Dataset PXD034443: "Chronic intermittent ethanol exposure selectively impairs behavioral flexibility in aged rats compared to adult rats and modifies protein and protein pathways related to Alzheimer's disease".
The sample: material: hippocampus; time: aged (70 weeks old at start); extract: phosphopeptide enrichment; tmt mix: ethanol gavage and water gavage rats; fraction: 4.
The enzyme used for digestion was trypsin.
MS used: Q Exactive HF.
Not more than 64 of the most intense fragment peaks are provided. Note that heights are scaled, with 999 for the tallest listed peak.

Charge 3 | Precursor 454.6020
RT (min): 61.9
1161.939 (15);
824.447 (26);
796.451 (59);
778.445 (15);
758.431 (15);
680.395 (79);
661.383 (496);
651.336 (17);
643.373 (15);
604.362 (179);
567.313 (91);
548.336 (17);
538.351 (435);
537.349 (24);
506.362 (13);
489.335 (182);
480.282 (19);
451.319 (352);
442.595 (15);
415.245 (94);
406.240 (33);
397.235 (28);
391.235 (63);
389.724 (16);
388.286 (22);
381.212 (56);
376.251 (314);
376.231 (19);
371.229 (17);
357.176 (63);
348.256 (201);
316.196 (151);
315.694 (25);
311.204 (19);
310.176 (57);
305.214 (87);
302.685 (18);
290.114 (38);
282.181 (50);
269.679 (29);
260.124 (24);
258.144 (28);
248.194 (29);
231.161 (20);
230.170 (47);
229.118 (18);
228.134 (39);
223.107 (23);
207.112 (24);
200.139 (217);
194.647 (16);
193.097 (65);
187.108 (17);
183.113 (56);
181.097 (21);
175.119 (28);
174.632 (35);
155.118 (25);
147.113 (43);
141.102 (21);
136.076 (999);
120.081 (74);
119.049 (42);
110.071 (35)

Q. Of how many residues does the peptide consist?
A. 7 residues long.

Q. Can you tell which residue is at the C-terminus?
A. K = lysine.

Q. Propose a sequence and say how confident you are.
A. [TMTpro]-ALDGYSK[TMTpro]
Confidence in the match: 99%

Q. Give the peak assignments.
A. 136.076 Y immonium, 661.383 b4, 538.351 y2, 451.319 y1, 376.251 b1, 348.256 a1, 489.335 b2, 604.362 b3, 305.214 intact tag, 796.451 a5, 269.679 y2++, 824.447 b5, 229.118 LD internal, 643.373 b4-H2O, 758.431 y4

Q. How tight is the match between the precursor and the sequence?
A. Calculation gives m/z 454.6022, hence an error of -0.4 ppm.

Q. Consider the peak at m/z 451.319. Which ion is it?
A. Ion: y1. m/z: 451.319. Corresponds to the last residue (K), charge 1+.